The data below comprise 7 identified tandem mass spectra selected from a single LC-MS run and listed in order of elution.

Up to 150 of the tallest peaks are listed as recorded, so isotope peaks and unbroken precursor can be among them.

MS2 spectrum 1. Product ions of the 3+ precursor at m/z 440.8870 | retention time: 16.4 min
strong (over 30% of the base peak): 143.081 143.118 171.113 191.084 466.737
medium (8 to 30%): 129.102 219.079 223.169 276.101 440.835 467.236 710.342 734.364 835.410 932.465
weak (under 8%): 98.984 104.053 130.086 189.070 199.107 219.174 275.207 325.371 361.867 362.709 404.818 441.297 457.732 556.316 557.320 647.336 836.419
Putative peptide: SMGLPTSDEQKK
Probability: 99%
Matched peaks: 275.207 y2; 647.336 y5; 734.364 y6; 835.410 y7; 932.465 y8; 466.737 y8(2+); 219.079 b2; 276.101 b3; 129.102 y1-H2O; 130.086 y1-NH3; 457.732 y8-H2O(2+); 191.084 a2; 143.118 int(GL-CO); 171.113 int(GL); 189.070 int(MG); 199.107 int(PT); 104.053 imm. M; 467.236 y8(2+)+i; 836.419 y7+i

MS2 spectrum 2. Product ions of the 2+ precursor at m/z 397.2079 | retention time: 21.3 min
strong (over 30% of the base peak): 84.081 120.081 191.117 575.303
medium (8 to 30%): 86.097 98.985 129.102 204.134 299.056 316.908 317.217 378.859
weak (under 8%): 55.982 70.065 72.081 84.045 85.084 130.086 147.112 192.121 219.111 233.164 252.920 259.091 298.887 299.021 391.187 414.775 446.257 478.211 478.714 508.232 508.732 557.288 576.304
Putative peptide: AFEELGK
Probability: 99%
Matched peaks: 147.112 y1; 204.134 y2; 317.217 y3; 446.257 y4; 575.303 y5; 219.111 b2; 129.102 y1-H2O; 130.086 y1-NH3; 557.288 y5-H2O; 191.117 a2; 259.091 int(EE); 84.045 imm. E-H2O; 84.081 imm. K-NH3; 86.097 imm. L/I; 120.081 imm. F; 85.084 imm. K-NH3+i; 192.121 a2+i; 576.304 y5+i

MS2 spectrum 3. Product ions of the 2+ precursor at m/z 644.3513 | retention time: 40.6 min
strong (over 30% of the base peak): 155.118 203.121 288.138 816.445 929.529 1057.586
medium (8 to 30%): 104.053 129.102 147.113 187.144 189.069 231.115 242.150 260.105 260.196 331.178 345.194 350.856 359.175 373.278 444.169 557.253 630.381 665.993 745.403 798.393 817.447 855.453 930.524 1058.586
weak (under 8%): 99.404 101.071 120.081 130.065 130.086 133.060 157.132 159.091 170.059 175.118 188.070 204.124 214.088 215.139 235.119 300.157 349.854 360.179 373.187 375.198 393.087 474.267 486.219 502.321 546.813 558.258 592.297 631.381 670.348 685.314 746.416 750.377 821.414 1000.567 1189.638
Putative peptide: VMGAIADQELIK
Probability: 99%
Matched peaks: 147.113 y1; 260.196 y2; 373.278 y3; 502.321 y4; 630.381 y5; 745.403 y6; 816.445 y7; 929.529 y8; 1000.567 y9; 1057.586 y10; 231.115 b2; 288.138 b3; 359.175 b4; 129.102 y1-H2O; 130.086 y1-NH3; 203.121 a2; 331.178 a4; 189.069 int(MG); 242.150 int(GAI); 260.105 int(MGA); 300.157 int(IAD); 373.187 int(MGAI); 444.169 int(ADQE); 486.219 int(DQEL); 101.071 imm. Q; 104.053 imm. M; 204.124 a2+i; 360.179 b4+i; 631.381 y5+i; 817.447 y7+i; 1058.586 y10+i

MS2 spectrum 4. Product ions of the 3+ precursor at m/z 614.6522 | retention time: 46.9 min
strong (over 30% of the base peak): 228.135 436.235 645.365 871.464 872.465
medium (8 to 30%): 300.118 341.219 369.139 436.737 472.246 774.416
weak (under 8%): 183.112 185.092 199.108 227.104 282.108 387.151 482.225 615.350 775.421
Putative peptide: GAVLMPSDSLPEGSVQVR
Probability: 90%
Matched peaks: 645.365 y6; 774.416 y7; 871.464 y8; 436.235 y8(2+); 228.135 b3; 341.219 b4; 185.092 int(PS); 199.108 int(PE-CO); 227.104 int(PE); 282.108 int(PSD-H2O); 300.118 int(PSD); 387.151 int(PSDS); 436.737 y8(2+)+i; 775.421 y7+i; 872.465 y8+i

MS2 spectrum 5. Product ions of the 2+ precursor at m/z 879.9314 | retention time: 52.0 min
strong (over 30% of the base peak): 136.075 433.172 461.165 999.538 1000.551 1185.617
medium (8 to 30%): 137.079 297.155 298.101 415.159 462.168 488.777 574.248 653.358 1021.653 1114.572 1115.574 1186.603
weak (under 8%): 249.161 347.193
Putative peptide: (pyro)-QGEYIADPAQTAAIAEK
Probability: 90%
Matched peaks: 347.193 y3; 999.538 y10; 1114.572 y11; 1185.617 y12; 298.101 b3; 461.165 b4; 574.248 b5; 433.172 a4; 297.155 int(PAQ); 136.075 imm. Y; 137.079 imm. Y+i; 462.168 b4+i; 1115.574 y11+i

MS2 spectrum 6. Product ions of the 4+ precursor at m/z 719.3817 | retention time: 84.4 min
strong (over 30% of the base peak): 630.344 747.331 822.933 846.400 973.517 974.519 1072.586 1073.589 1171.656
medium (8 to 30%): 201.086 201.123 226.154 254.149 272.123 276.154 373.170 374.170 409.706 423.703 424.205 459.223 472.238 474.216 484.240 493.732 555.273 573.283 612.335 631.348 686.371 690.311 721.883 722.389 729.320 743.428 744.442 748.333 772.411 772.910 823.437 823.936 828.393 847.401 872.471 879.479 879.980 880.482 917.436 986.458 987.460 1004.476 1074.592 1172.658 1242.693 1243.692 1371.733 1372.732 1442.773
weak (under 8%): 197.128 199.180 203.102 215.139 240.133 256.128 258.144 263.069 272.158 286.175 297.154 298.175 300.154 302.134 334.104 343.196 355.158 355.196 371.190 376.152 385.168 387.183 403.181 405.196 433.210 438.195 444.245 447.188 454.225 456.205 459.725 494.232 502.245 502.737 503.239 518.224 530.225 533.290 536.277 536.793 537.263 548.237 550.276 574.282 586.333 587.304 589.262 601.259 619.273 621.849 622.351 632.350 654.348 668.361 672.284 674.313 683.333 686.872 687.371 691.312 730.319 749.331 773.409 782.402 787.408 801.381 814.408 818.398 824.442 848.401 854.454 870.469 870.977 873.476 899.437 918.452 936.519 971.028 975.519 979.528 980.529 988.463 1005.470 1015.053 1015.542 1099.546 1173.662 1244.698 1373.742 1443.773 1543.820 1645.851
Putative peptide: TALM(ox)DAAGVASLLTTAEAVVTEIPKEEK
Probability: 99%
Matched peaks: 276.154 y2; 405.196 y3; 203.102 y3(2+); 533.290 y4; 630.344 y5; 743.428 y6; 872.471 y7; 973.517 y8; 1072.586 y9; 536.793 y9(2+); 1171.656 y10; 586.333 y10(2+); 1242.693 y11; 621.849 y11(2+); 1371.733 y12; 686.371 y12(2+); 1442.773 y13; 721.883 y13(2+); 1543.820 y14; 772.411 y14(2+); 822.933 y15(2+); 879.479 y16(2+); 979.528 y18(2+); 1015.053 y19(2+); 286.175 b3; 433.210 b4; 548.237 b5; 619.273 b6; 690.311 b7; 747.331 b8; 846.400 b9; 917.436 b10; 1004.476 b11; 258.144 y2-H2O; 387.183 y3-H2O; 612.335 y5-H2O; 854.454 y7-H2O; 870.469 y16-H2O(2+); 971.028 y18-NH3(2+); 484.240 b5-CH4SO; 530.225 b5-H2O; 555.273 b6-CH4SO; 601.259 b6-H2O; 683.333 b8-CH4SO; 729.320 b8-H2O; 782.402 b9-CH4SO; 828.393 b9-H2O; 986.458 b11-H2O; 1099.546 b12-H2O; 197.128 int(LT-H2O); 201.086 int(AE); 201.123 int(SL); 215.139 int(LT); 226.154 int(PK); 254.149 int(ASL-H2O); 263.069 int(M(ox)D); 272.123 int(AEA); 272.158 int(ASL); 300.154 int(EAV); 302.134 int(TAE); 334.104 int(M(ox)DA); 355.196 int(PKE); 371.190 int(AEAV); 373.170 int(TAEA); 376.152 int(LM(ox)D); 403.181 int(TTAE); 447.188 int(ALM(ox)D); 622.351 y11(2+)+i; 631.348 y5+i; 632.350 y5+2i; 686.872 y12(2+)+i; 687.371 y12(2+)+2i; 691.312 b7+i; 722.389 y13(2+)+i; 730.319 b8-H2O+i; 748.333 b8+i; 749.331 b8+2i; 772.910 y14(2+)+i; 773.409 y14(2+)+2i; 823.437 y15(2+)+i; 823.936 y15(2+)+2i; 824.442 y15(2+)+3i; 847.401 b9+i; 848.401 b9+2i; 870.977 y16-H2O(2+)+i; 873.476 y7+i; 879.980 y16(2+)+i; 880.482 y16(2+)+2i; 974.519 y8+i; 975.519 y8+2i; 987.460 b11-H2O+i; 988.463 b11-H2O+2i; 1073.589 y9+i; 1074.592 y9+2i; 1172.658 y10+i; 1173.662 y10+2i; 1243.692 y11+i; 1244.698 y11+2i; 1372.732 y12+i; 1373.742 y12+2i; 1443.773 y13+i

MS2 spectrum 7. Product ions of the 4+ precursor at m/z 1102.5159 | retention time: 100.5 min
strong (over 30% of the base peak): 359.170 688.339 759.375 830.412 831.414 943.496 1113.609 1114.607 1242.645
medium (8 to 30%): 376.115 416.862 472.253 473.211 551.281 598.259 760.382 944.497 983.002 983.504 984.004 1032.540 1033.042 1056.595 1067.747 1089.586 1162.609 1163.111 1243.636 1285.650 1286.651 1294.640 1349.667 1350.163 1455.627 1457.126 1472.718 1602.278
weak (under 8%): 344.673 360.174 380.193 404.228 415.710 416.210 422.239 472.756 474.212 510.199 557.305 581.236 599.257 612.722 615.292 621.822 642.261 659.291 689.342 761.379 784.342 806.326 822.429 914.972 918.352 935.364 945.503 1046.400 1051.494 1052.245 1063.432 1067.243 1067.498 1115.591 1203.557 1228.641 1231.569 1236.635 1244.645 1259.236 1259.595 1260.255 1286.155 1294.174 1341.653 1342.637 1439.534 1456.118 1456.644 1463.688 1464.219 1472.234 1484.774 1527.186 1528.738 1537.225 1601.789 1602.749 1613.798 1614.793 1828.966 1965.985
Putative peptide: AAPFNNWM(ox)EGAM(ox)EDLQDMFIVHTIEEIEGLIAAHEQFK
Probability: 85%
Matched peaks: 422.239 y3; 551.281 y4; 688.339 y5; 344.673 y5(2+); 759.375 y6; 380.193 y6(2+); 830.412 y7; 415.710 y7(2+); 943.496 y8; 472.253 y8(2+); 1113.609 y10; 557.305 y10(2+); 1242.645 y11; 621.822 y11(2+); 1484.774 y13; 1613.798 y14; 983.002 y17(2+); 1032.540 y18(2+); 1162.609 y20(2+); 1285.650 y22(2+); 1349.667 y23(2+); 1601.789 y27(2+); 615.292 b6; 404.228 y3-H2O; 598.259 b6-NH3; 784.342 b7-NH3; 359.170 int(PFN); 473.211 int(PFNN); 659.291 int(PFNNW); 806.326 int(PFNNWM(ox)); 360.174 int(PFN)+i; 416.210 y7(2+)+i; 472.756 y8(2+)+i; 474.212 int(PFNN)+i; 599.257 b6-NH3+i; 689.342 y5+i; 760.382 y6+i; 761.379 y6+2i; 831.414 y7+i; 944.497 y8+i; 945.503 y8+2i; 983.504 y17(2+)+i; 984.004 y17(2+)+2i; 1033.042 y18(2+)+i; 1114.607 y10+i; 1163.111 y20(2+)+i; 1286.155 y22(2+)+i; 1286.651 y22(2+)+2i; 1350.163 y23(2+)+i; 1602.278 y27(2+)+i; 1614.793 y14+i

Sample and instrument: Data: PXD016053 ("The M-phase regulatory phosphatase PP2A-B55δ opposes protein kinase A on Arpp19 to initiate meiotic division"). Species sampled: Xenopus laevis. The study asks which phosphatase dephosphorylates Arpp19 at serine 109 to release Xenopus oocytes from prophase arrest in response to progesterone, and identifies PP2A-B55δ. Proteomic analysis by LC-MS/MS was used in support of this work. Enzyme: trypsin. Measured on Q Exactive Plus.